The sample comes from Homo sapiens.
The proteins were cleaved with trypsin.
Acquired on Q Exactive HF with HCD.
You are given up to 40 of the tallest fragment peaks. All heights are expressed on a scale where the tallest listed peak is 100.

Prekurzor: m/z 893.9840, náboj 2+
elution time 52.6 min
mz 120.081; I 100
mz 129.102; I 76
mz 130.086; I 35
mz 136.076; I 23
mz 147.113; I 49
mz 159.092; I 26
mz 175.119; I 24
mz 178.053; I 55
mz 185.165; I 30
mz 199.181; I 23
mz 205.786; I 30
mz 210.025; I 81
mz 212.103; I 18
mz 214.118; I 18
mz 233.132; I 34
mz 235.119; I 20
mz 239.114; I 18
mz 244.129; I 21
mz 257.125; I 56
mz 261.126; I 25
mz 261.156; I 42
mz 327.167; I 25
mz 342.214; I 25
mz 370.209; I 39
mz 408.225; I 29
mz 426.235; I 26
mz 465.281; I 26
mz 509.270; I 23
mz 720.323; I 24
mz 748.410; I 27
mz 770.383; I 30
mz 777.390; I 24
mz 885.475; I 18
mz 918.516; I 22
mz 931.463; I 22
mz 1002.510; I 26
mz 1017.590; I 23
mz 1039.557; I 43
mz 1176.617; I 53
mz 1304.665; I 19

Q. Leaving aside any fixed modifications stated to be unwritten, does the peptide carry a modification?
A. The answer is no.

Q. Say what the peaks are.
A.
m/z 147.113: y1 +K
m/z 261.156: y2 +N
m/z 408.225: y3 +F
m/z 509.270: y4 +T
m/z 770.383: y6 +NF
m/z 1039.557: y9 +GLV
m/z 1176.617: y10 +H
m/z 1304.665: y11 +Q
m/z 257.125: b4
m/z 370.209: b5 +L
m/z 748.410: b8 +LQH
m/z 918.516: b10 +GL
m/z 1017.590: b11 +V
m/z 129.102: y1-H2O
m/z 130.086: y1-NH3
m/z 244.129: y2-NH3
m/z 239.114: b4-H2O
m/z 465.281: b6-H2O
m/z 342.214: a5
m/z 885.475: precursor-NH3++
m/z 214.118: int(VN)
m/z 120.081: imm. F

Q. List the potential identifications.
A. GAGALLQHGLVNFTFNK (99%)

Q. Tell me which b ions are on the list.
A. b4, b5, b8, b10 and b11.

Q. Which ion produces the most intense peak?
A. mz=120.081; ion=imm. F; description=the immonium ion of phenylalanine

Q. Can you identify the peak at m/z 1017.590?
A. The m/z 1017.590 peak is b11, meaning the first 11 residues (GAGALLQHGLV), charge 1+.

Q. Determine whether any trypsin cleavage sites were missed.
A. None.